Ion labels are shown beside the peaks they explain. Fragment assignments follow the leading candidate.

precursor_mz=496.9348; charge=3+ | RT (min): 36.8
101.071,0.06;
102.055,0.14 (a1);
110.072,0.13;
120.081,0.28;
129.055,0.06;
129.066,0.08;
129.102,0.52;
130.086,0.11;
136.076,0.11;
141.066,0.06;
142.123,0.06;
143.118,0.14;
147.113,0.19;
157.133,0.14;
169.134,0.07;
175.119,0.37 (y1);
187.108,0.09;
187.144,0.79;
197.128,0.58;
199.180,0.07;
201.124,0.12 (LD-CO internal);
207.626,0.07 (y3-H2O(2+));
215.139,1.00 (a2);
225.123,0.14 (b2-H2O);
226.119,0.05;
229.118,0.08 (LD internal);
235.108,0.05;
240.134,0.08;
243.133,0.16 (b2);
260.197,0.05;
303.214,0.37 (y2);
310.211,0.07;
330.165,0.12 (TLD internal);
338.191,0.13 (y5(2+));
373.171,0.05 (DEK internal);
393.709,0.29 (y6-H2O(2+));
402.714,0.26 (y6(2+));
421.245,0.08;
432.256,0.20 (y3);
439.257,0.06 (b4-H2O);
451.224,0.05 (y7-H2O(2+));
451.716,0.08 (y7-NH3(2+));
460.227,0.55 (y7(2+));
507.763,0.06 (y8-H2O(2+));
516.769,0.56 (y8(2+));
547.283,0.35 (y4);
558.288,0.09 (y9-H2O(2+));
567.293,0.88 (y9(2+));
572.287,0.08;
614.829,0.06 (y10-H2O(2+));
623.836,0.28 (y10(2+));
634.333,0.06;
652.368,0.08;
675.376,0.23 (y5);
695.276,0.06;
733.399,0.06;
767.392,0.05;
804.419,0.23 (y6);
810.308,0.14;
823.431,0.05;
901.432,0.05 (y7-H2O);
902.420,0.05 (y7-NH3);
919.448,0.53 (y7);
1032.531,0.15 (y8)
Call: ELLTLDEKDEKR 0.99
Formula: C63H109N17O24
Mass error: -0.4 ppm
Intensity explained: 63%
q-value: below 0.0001
Precursor neutral mass: 1487.783 Da
Residues the ladder does not order: E1-L2

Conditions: Source species: Drosophila melanogaster. Proteolytic enzyme: trypsin. Run on Q Exactive, fragmented with HCD.